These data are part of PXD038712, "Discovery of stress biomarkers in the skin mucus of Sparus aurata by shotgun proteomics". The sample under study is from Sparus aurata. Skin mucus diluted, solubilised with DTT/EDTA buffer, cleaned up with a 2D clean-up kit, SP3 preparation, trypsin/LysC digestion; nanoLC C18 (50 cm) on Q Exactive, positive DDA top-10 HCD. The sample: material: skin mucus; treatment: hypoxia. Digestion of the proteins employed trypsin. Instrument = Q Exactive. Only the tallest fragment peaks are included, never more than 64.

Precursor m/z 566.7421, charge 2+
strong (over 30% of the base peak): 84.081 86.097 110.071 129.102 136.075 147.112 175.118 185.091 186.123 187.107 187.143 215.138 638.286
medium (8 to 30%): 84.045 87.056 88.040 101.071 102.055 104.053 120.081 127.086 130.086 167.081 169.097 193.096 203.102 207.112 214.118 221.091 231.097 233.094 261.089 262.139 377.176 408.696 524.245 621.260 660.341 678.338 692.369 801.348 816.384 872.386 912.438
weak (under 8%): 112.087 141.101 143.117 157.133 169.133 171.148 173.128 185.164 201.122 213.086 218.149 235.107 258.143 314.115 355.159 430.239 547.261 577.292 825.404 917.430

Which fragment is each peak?
immonium E-H2O (84.045), immonium N (87.056), immonium D (88.040), a1 (102.055), immonium M (104.053), immonium R-NH3 (112.087), immonium F (120.081), immonium Y (136.075), y1 (175.118), a2 (233.094), b2 (261.089), b3-H2O (314.115), y3 (377.176), y4 (524.245), y5-NH3 (621.260), y5 (638.286), y6 (801.348), y7 (872.386)

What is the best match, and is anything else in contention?
1) EMAYNFSDR, secure, 99%

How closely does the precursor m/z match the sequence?
Referenced to the computed m/z of 566.7400, the error is +3.7 ppm.

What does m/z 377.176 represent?
m/z 377.176 is y3: the last 3 residues (SDR), charge 1+.

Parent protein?
Adenylosuccinate lyase (ADSL, A0A671WJR6), residues 45 to 53.